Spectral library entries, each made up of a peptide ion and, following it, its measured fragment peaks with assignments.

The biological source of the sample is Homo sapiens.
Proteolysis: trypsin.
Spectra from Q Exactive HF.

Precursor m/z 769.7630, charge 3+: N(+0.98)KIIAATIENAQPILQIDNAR
159.0916 52
175.1190 116 y1
178.0528 59
183.1490 234 int PI-28
186.0874 51 int NA
197.1283 48 int TI-18
199.1804 119 int II-28
200.1024 46 int AQ
201.1236 43 int ID-28
210.0252 261
211.1439 132 int PI
215.1390 45 int TI
226.1177 67 b2-18
227.1755 104 int II
229.1179 42 int ID
233.1643 54
242.1498 79 int LQ
243.1339 44 int IE
244.0924 51 int EN
244.1294 97 b2
246.1554 43 y2
296.9240 44
297.1196 51
339.2010 83 b3-18
357.2131 88 b3
360.1994 154 y3
452.2858 52 b4-18
470.2965 95 b4
475.2265 118 y4
520.2993 228 y9(2+)
529.2623 52
541.3381 62 b5
570.8174 59 b11(2+)
575.3246 62 y10-18(2+)
581.2593 50
588.3104 173 y5
603.2471 67
612.3707 85 b6
626.2944 42
682.3134 45
695.4141 61 b7-18
699.3408 43 y6-17
713.4215 74 b7
716.3694 269 y6
732.2972 52
758.3435 85
761.3690 43
787.4108 46
826.5058 79 b8
829.4540 413 y7
845.3730 79
907.4526 56
942.5552 73
943.5346 45
955.5545 67 b9
1008.4753 43
1039.5895 999 y9
1068.4985 41
1069.5771 50 b10
1081.5021 43
1140.6307 68 b11
1167.6439 54 y10
1251.6722 46 b12-17
1268.6808 107 b12
P(correct): 99%

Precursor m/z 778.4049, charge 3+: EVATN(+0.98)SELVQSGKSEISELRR
169.1337 49
173.0919 102 int AT
175.1193 186 y1
178.0531 205
183.1129 223
195.0878 47
201.1234 863 a2
210.0254 717
211.0094 101
211.1073 125 b2-18
212.0212 45
212.0414 62
216.0982 59 int QS
217.0816 56 int TN(+0.98)
229.1182 376 b2
242.1499 49
242.1865 73
254.1503 62
282.1452 163 b3-18
300.1577 119 b3
365.1831 64
383.1934 130 b4-18
580.9579 65
581.2888 95
606.6603 99
631.3474 131 y11(2+)
645.0053 92
645.3418 138
661.3294 61
672.6868 69
678.6892 265 y18(3+)
687.3646 66
695.3786 299 y12(2+)
696.6990 94
702.3718 100 y19(3+)
722.8829 113
744.9135 342 y13(2+)
761.3354 45
766.4016 76
767.0621 69
770.4004 52
772.4045 95 p-18(3+)
776.3500 56
801.4519 275 y14(2+)
865.9735 383 y15(2+)
870.9242 96
887.4748 76
909.4926 536 y16(2+)
944.4942 52
958.0021 102 y17-18(2+)
958.4968 159 y17-17(2+)
962.4323 180
967.0039 999 y17(2+)
1008.5375 74
1009.0237 113 y18-17(2+)
1017.5302 632 y18(2+)
1043.5298 67
1044.0470 92 y19-18(2+)
1044.5393 145 y19-17(2+)
1053.0481 770 y19(2+)
1075.5120 134
1114.5126 57
1203.5741 106
1316.6643 198
P(correct): 99%

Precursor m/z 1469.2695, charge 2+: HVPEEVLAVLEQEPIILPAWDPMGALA
201.1043 48 int PM-28
209.1400 56 a2
210.0254 220
211.1442 69 int PI
229.1006 71 int PM
237.1348 98 b2
286.1214 120 int PMG
324.2282 63 int PII
329.1634 60
355.1770 71 int PAW
357.1586 306 int PMGA
401.1473 49 int DPMG
437.3110 50 int PIIL
442.2488 94
455.2132 81 int VPEE
470.1936 465
470.2448 70 int PMGAL
472.1854 190
541.2846 50
559.2914 999 y6
568.2996 79 int PEEVL
583.2863 156
585.2707 199
592.2696 53 b5
639.3370 142 int PEEVLA
658.2643 75
674.3188 169 y7
691.3416 125 b6
698.2875 81
738.4073 133
755.3144 108
771.3496 67
798.3574 61
804.4263 179 b7
826.3561 366
851.4911 58
860.3950 79 y8
875.4625 356 b8
906.5078 97
911.4501 54
939.4402 377
974.5310 592 b9
980.5324 59
1028.4878 896 y10
1052.5275 99
1087.6180 296 b10
1108.5879 50
1141.5730 376 y11
1216.6603 236 b11
1229.6504 90 b22-18(2+)
1237.6359 134
1344.7190 261 b12
1464.7833 98 y14
1473.7611 725 b13
1570.8148 52 b14
1683.9037 173 b15
1796.9835 374 b16
1910.0745 590 b17
2078.1887 49
2225.1216 121
2265.2476 63
2379.2842 69
2380.2744 120
2381.2363 69
P(correct): 99%